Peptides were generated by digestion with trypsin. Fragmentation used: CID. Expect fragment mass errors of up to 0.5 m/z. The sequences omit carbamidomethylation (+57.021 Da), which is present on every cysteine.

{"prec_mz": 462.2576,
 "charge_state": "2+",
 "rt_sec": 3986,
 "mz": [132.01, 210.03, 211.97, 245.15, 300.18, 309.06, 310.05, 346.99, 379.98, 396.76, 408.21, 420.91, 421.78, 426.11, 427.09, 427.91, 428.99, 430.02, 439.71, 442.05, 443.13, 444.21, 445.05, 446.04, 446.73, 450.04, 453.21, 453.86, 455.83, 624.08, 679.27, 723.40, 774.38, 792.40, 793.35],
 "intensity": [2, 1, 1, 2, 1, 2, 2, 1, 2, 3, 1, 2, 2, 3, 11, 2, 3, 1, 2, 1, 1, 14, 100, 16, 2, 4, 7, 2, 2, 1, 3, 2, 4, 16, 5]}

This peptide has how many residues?
8 residues long.

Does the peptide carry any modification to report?
No, there is none to report.

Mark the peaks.
b7 = 792.40, parent-H2O 2+ = 453.21, b7 M+1 = 793.35, b7-H2O = 774.38, b6 = 679.27, y2 = 245.15, y3 = 408.21

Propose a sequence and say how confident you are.
TVVESYLL (confidence 99%)

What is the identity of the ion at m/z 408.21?
The ion observed at m/z 408.21 is y3. It represents the last 3 residues (YLL), charge 1+.